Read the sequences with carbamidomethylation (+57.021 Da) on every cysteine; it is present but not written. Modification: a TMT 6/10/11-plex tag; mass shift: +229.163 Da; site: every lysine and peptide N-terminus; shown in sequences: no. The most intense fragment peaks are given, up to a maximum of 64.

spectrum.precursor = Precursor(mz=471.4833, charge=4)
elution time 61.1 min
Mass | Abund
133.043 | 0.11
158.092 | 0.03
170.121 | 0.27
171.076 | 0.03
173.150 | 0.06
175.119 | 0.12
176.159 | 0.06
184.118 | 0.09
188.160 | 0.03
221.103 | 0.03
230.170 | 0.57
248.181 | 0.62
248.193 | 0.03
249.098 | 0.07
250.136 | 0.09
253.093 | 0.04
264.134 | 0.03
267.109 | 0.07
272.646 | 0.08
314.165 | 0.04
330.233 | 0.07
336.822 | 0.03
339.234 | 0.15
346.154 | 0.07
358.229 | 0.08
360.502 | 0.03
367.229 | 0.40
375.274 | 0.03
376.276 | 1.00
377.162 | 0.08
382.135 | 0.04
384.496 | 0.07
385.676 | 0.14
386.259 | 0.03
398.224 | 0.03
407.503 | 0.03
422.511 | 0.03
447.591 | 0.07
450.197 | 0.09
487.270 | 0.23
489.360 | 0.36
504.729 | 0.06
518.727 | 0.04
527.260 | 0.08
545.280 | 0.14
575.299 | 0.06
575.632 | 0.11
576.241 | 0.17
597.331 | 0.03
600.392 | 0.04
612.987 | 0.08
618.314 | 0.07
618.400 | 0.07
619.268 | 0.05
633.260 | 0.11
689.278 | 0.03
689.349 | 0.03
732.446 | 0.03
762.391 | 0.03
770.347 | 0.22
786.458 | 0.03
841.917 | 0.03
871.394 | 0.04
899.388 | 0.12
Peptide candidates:
  HCQDEHDNEIK | secure, 99%
PTMs: only the fixed ones
Chemical formula: C72[13C]8H125N21[15N]2O27S
Theoretical neutral mass: 1881.9045 Da
Source protein: E3 SUMO-protein ligase ZNF451 (ZNF451, Q9Y4E5)
Protein positions: 654-664
Neutral mass: 1881.904 Da
Labelled peaks: C(cam) immonium at 133.043, b1++ at 184.118, whole tag at 230.170, internal EH-H2O at 249.098, internal HD at 253.093, b2++ at 264.134, internal EH at 267.109, a1 at 339.234, b6+++ at 346.154, b1 at 367.229, y1 at 376.276, b4-NH3++ at 377.162, internal DEH at 382.135, b7+++ at 384.496, b4++ at 385.676, b8+++ at 422.511, b5++ at 450.197, y2 at 489.360, b6++ at 518.727, b2 at 527.260, b7++ at 576.241, y3-H2O at 600.392, y3 at 618.400, b8++ at 633.260, y4 at 732.446, b4 at 770.347, a5 at 871.394, b5 at 899.388

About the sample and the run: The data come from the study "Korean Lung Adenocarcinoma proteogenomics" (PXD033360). Sample species: Homo sapiens. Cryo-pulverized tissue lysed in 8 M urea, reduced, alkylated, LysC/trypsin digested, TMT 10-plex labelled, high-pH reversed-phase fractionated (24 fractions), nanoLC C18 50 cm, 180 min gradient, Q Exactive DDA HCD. The enzyme used for digestion was trypsin. The peptide ions were fragmented by HCD; the mass spectrometer was Q Exactive.